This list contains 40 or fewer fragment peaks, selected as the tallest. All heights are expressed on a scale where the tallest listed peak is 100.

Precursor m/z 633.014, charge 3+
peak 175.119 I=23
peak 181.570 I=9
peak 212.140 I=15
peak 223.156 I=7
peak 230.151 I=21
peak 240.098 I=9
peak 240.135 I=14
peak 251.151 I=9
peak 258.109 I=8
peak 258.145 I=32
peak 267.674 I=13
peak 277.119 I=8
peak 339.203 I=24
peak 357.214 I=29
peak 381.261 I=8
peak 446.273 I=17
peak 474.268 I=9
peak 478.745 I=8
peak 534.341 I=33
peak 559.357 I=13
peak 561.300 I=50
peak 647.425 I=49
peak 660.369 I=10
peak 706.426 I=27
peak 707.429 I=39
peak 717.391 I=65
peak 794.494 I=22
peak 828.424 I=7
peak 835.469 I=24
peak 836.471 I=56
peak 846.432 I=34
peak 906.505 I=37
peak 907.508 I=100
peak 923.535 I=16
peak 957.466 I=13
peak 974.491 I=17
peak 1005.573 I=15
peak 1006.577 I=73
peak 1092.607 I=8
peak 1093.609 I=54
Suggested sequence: HIIK(ac)LFEQEGVSK(ac)ER
Probability correct: 0.90
Also possible: nothing close
Modified residues: acetylation on K4 and acetylation on K13
Molecular formula: C85H137N23O26
Share of listed intensity explained: 55%
Bond coverage: 11 of 14
Taxon: Saccharomyces cerevisiae
Assignments: {"175.119": "y1", "223.156": "a2", "230.151": "SK(ac)-28 internal", "240.098": "EQ-18 internal", "240.135": "SK(ac)-18 internal", "251.151": "b2", "258.109": "EQ internal", "258.145": "SK(ac) internal", "267.674": "b4^2", "277.119": "FE internal", "339.203": "VSK(ac)-18 internal", "357.214": "VSK(ac) internal", "474.268": "y3", "478.745": "y8-18^2", "534.341": "b4", "561.300": "y4", "647.425": "b5", "660.369": "y5", "717.391": "y6", "794.494": "b6", "828.424": "y7-18", "846.432": "y7", "906.505": "b7-17", "923.535": "b7", "957.466": "y8-17", "974.491": "y8"}

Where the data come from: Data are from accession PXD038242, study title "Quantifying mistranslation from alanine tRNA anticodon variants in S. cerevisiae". The sample comes from Saccharomyces cerevisiae. Conditions of this sample: material: cells; medium: medium lacking leucine and uracil. Digest: trypsin. Fragment spectra were generated by HCD and measured on Orbitrap Eclipse.